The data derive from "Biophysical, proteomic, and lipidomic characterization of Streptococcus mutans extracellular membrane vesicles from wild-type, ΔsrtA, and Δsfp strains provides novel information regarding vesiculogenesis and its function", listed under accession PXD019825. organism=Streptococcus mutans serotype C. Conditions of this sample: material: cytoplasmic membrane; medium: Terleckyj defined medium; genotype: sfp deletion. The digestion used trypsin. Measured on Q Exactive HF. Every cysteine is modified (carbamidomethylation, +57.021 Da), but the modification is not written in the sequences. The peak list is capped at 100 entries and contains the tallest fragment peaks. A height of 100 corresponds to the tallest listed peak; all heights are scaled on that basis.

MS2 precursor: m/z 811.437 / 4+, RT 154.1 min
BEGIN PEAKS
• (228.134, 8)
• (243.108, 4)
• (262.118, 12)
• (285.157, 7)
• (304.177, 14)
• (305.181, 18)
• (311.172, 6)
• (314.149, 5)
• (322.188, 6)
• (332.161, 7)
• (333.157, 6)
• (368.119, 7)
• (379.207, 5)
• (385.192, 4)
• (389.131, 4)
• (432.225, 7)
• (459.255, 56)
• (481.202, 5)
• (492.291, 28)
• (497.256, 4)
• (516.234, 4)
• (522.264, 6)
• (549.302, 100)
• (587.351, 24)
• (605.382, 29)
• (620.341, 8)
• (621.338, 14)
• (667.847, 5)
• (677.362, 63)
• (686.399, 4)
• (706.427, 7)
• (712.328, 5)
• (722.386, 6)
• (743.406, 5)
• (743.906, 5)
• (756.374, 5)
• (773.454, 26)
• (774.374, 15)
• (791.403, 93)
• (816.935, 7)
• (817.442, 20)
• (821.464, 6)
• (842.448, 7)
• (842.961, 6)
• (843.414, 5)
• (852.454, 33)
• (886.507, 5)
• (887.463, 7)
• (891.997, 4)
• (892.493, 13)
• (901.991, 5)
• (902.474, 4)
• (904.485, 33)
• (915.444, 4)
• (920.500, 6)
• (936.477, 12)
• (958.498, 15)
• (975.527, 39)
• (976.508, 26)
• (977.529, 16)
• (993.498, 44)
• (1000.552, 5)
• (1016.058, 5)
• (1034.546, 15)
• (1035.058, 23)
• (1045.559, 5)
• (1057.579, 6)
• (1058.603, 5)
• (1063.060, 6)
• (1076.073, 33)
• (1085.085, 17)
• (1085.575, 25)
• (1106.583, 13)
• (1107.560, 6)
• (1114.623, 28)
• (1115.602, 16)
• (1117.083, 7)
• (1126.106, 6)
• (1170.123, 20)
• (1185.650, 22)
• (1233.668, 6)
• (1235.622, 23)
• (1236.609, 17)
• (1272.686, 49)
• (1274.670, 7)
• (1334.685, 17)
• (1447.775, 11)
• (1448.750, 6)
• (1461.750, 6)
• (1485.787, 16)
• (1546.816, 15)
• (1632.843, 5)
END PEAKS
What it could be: {"HALGLLTDDGLEVLVHVGLDTVALNGAPFSAK": "99%"}
Mods: none
Formula: C146H236N38O45
Calculated monoisotopic mass: 3241.7347 Da
Observed mass: 3241.719 Da
Ions assigned: {"549.302": "y5", "791.403": "y8", "677.362": "y7", "993.498": "b10", "975.527": "y10", "904.485": "y9", "1076.073": "b21-H2O^2", "605.382": "b6", "492.291": "b5", "1235.622": "b12", "1170.123": "b23^2", "305.181": "y3", "1334.685": "b13", "1085.085": "b21^2", "958.498": "y10-NH3", "774.374": "y8-NH3", "1034.546": "b20^2", "304.177": "b3-H2O", "1106.583": "b11", "936.477": "b9", "1447.775": "b14", "620.341": "y6", "228.134": "internal LN", "887.463": "y9-NH3", "842.448": "b16^2", "285.157": "internal LNG", "706.427": "b7", "1274.670": "b25-H2O^2", "332.161": "internal PFS", "920.500": "b18^2", "821.464": "b8", "1057.579": "y11-NH3", "722.386": "y15-NH3^2", "322.188": "b3", "667.847": "b13^2", "379.207": "b4", "314.149": "internal PFS-H2O", "891.997": "b17^2", "497.256": "b10^2", "243.108": "internal NGA", "389.131": "internal TDDG"}